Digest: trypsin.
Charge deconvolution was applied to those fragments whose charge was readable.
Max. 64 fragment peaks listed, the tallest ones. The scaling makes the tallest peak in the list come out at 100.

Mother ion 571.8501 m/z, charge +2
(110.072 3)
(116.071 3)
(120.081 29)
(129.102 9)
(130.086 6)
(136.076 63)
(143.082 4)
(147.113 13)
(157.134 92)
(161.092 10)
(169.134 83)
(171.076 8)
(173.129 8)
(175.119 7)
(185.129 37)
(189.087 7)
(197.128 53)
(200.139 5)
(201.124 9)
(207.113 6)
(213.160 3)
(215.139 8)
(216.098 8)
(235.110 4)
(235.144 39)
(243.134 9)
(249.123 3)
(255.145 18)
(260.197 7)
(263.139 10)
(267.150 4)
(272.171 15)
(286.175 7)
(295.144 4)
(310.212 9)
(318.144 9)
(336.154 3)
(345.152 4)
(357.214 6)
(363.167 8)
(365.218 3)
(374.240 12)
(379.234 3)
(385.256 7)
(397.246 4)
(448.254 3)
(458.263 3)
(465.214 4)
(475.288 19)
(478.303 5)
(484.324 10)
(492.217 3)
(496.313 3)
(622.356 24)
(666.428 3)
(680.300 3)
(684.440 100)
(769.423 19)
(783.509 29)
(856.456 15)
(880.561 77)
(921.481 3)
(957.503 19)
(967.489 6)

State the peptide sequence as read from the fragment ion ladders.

The neutral mass of the precursor (m/z 571.8501, 2+) is 1141.686 Da.

y ladder, starting at 19.018 for water plus a proton, read from the C-terminus:
y1 175.119: +156.101 = R
y2 272.171: +97.052 = P
y3 385.256: +113.085 = L/I
y4 484.324: +99.068 = V
y6 684.440: +200.116 = a gap that could be L/I + S, or T + V
y7 783.509: +99.069 = V
y8 880.561: +97.052 = P
Difference between MH+ and the last y ion: 262.13 = a gap that could be V + Y

Together the steps give (262.13 Da)PV(200.116 Da)VLPR, with each open stretch written as its mass. L stands for leucine or isoleucine, which have the same mass.

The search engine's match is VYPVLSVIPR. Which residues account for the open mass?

Gap 262.13 -> VY (262.132)
Gap 200.116 -> LS (200.116)
The whole peptide comes to 1141.686 Da, against 1141.686 measured.

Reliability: 99%
Peaks accounted for:
136.076,Imm-Y
175.119,y1
235.144,a2
255.145,y2-NH3
263.139,b2
272.171,y2
310.212,int PVL
385.256,y3
397.246,int PVLS
484.324,y4
496.313,int PVLSV
666.428,y6-H2O
684.440,y6
783.509,y7
880.561,y8